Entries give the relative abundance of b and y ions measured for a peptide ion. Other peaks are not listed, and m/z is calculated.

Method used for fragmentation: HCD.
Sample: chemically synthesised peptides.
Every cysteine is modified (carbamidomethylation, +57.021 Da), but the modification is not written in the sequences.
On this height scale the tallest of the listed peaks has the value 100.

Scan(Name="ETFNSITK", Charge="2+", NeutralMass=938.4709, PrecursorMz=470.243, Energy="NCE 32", mass=np.array([147.113, 231.098, 248.160, 355.198, 361.245, 448.277, 562.320, 709.388, 810.436]), y=np.array([36, 7, 94, 8, 18, 64, 100, 86, 14]), annotation=["y1", "b2", "y2", "y6++", "y3", "y4", "y5", "y6", "y7"])

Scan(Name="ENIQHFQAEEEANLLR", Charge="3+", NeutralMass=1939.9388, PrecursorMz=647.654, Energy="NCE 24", mass=np.array([175.119, 244.093, 258.169, 288.203, 293.687, 357.177, 358.208, 401.287, 422.730, 449.214, 484.733, 485.235, 487.251, 515.330, 522.770, 549.254, 586.367, 613.775, 622.294, 678.297, 713.815, 715.410, 728.863, 769.363, 770.837, 792.892, 844.452, 849.434, 897.421, 906.455, 968.458, 973.495, 1044.532, 1097.501, 1172.591, 1226.544, 1319.659, 1355.586]), y=np.array([28, 27, 2, 28, 2, 6, 3, 22, 5, 11, 13, 9, 4, 59, 5, 16, 91, 17, 4, 11, 5, 90, 22, 9, 3, 18, 100, 37, 17, 10, 18, 39, 40, 12, 3, 6, 3, 2]), annotation=["y1", "b2", "y4++", "y2", "y5++", "b3", "y6++", "y3", "y7++", "b7++", "b8++", "b4", "y8++", "y4", "y9++", "b9++", "y5", "b10++", "b5", "b11++", "b12++", "y6", "y12++", "b6", "b13++", "y13++", "y7", "y14++", "b7", "y15++", "b8", "y8", "y9", "b9", "y10", "b10", "y11", "b11"])

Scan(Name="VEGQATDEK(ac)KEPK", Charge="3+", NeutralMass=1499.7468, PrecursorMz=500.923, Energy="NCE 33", mass=np.array([147.113, 229.118, 244.166, 373.208, 458.243, 501.303, 508.767, 544.285, 608.314, 636.825, 671.409, 701.346, 915.478, 1016.526, 1087.563]), y=np.array([3, 33, 43, 3, 3, 100, 13, 20, 3, 88, 6, 47, 9, 11, 12]), annotation=["y1", "b2", "y2", "y3", "y7++", "y4", "y8++", "y9++", "y10++", "y11++", "y5", "y12++", "y7", "y8", "y9"])

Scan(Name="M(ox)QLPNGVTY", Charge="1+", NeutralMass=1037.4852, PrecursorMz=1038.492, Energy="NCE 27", mass=np.array([276.101, 283.129, 389.185, 600.281, 650.314, 657.302, 756.371, 763.398, 857.419]), y=np.array([20, 1, 39, 3, 100, 5, 20, 18, 6]), annotation=["b2", "y2", "b3", "b5", "y6", "b6", "b7", "y7", "b8"])